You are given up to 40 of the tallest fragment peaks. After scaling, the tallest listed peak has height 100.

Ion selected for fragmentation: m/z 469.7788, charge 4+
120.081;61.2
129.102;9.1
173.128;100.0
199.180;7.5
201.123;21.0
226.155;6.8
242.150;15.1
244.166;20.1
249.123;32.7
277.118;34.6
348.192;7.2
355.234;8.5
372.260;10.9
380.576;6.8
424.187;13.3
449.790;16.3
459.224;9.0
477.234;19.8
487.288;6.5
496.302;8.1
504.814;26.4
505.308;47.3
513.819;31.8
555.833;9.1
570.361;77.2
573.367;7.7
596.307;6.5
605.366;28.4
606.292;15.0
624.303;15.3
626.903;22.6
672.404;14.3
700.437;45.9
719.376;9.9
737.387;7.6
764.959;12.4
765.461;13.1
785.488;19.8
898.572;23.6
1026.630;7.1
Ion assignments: {"immonium F": 120.081, "y1-H2O": 129.102, "a2": 173.128, "b2": 201.123, "y2-H2O": 226.155, "int. IQ": 242.150, "y2": 244.166, "int. FE-CO": 249.123, "int. FE": 277.118, "b3": 348.192, "y3-NH3": 355.234, "y3": 372.260, "y9^3": 380.576, "int. FEF": 424.187, "y7^2": 449.790, "b4-H2O": 459.224, "b4": 477.234, "y4": 487.288, "y8-H2O^2": 504.814, "y8-NH3^2": 505.308, "y8^2": 513.819, "y9^2": 570.361, "a5": 596.307, "b5-H2O": 606.292, "b5": 624.303, "y10^2": 626.903, "y5": 672.404, "y11^2": 700.437, "b6-H2O": 719.376, "b6": 737.387, "y12^2": 764.959, "y12^2 13C": 765.461, "y6": 785.488, "y7": 898.572, "y8": 1026.630}
Best candidate: TVFEFLIQLLK[Carbamidomethyl]DKPK
Chance of being right: 0.90
PTMs: carbamidomethylation on K11
Chemical formula: C90H146N20O23
Precursor mass error: -0.5 ppm
Intensity explained: 93%
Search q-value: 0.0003
Taxon: Caenorhabditis elegans
Order taken from the database: T1-V2, P14-K15

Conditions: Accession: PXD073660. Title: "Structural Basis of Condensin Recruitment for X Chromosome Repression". Species of origin: Caenorhabditis elegans. Recorded for this sample: treatment: BS3 cross-linking; dose: 0.5 mM BS3; extract: in-gel trypsin digest of cross-linked bands. Protein cleavage by trypsin. Instrument of acquisition: Orbitrap Ascend.